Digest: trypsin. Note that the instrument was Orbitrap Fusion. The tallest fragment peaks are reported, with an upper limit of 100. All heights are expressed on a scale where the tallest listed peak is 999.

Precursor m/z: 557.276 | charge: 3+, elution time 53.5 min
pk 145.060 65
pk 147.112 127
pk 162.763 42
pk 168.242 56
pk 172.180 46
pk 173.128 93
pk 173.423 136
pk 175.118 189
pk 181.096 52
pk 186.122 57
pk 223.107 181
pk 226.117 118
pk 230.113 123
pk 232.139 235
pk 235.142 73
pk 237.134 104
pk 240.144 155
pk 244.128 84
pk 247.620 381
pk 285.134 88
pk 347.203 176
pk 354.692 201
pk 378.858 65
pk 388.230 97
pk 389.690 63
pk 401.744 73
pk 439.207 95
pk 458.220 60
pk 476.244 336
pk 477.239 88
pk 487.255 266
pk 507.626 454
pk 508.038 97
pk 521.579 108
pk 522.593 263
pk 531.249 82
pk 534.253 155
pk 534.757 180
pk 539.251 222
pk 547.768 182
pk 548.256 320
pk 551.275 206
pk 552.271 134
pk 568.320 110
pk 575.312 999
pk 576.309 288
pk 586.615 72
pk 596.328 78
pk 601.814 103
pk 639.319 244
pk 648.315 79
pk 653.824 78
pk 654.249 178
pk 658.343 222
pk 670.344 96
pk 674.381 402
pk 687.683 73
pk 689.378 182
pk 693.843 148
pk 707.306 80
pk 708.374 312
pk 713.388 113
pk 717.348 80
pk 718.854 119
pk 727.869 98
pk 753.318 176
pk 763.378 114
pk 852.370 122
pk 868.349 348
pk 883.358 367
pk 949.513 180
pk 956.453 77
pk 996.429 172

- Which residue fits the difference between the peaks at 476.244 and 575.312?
  The difference is 99.068, which corresponds to valine (V), residue mass 99.068.

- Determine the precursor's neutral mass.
  1668.806 Da, calculated as (m/z − 1.00728) × 3.

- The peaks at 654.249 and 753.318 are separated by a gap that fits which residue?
  Gap: 99.069 | Match: valine (V) | Residue mass: 99.068

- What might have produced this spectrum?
  * GSAS[+27.9949]HADVDKVVEATR: 90%

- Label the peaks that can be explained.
  b2 = 145.060, y1 = 175.118, y4-17^2+ = 230.113, y3 = 347.203, y7^2+ = 401.744, internal DVDK = 458.220, y4 = 476.244, b11-18^2+ = 539.251, b11^2+ = 548.256, precursor-18^3+ = 551.275, y5 = 575.312, y11^2+ = 601.814, b7 = 654.249, y12^2+ = 670.344, y6 = 674.381, y13-18^2+ = 718.854, y13^2+ = 727.869, b8 = 753.318, y14^2+ = 763.378, b9 = 868.349, b10 = 996.429

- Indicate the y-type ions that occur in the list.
  y1, y3, y4, y5, y6, y7, y11, y12, y13 and y14.

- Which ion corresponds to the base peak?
  The signal at m/z 575.312 is annotated y5: the last 5 residues (VEATR), charge 1+.

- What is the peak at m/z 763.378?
  Assignment for m/z 763.378: y14^2+, i.e. the last 14 residues (ASHADVDKVVEATR), charge 2+.